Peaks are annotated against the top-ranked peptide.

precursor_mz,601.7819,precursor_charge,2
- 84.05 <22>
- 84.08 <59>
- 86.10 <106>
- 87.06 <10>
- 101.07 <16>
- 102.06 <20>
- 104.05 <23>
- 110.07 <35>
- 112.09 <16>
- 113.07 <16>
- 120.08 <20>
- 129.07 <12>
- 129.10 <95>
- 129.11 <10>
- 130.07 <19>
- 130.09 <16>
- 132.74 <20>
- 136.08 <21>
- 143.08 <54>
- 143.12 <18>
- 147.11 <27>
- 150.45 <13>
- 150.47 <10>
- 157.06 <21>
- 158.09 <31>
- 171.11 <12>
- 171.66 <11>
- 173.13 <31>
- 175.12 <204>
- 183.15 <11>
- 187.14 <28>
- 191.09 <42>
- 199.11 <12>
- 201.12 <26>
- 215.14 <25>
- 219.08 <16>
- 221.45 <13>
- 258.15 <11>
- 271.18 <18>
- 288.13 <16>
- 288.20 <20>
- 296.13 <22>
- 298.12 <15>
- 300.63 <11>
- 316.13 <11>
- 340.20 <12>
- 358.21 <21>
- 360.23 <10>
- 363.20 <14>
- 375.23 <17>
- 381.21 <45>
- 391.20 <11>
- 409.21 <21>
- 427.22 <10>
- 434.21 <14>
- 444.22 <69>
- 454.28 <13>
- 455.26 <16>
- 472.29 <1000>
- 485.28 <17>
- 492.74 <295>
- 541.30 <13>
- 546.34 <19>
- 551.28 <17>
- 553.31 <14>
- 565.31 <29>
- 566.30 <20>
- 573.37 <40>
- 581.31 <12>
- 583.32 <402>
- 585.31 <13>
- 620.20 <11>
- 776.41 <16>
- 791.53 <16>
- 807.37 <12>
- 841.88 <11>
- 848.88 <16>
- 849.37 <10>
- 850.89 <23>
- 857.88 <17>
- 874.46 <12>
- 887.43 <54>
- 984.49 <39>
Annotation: 147.11 is y1 +K; 434.21 is y4 +PSC; 887.43 is y8; 444.22 is y8^2; 984.49 is y9 +P; 492.74 is y9^2; 219.08 is b2 +SM; 316.13 is b3 +P; 129.10 is y1-H2O; 130.09 is y1-NH3; 298.12 is b3-H2O; 849.37 is b8-NH3; 191.09 is a2; 288.13 is a3; 551.28 is internal PPLDQ; 84.05 is immonium Q-NH3; 84.08 is immonium K-NH3; 86.10 is immonium L/I; 101.07 is immonium Q; 104.05 is immonium M
Peptide matches:
1. SMPPLDQPSCK (good)
Molecular formula: C50H83N13O17S2
Calculated monoisotopic mass: 1201.5471 Da
Bond coverage: 4 of 10
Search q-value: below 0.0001
Protein: Endophilin-A2 (SH3GL1, Q99961)
Order not shown by the fragments: S1-M2, P4-Q7, P8-C10

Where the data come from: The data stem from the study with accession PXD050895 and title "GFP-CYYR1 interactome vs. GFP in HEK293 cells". The origin of the sample is Homo sapiens. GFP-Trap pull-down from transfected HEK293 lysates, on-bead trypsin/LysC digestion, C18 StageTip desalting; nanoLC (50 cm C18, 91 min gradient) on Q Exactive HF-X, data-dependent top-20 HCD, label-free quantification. Recorded for this sample: strain: HEK293; material: cell lysate; extract: GFP-Trap affinity pull-down. The digesting enzyme was trypsin. Note that the data were acquired on Q Exactive HF-X with HCD fragmentation.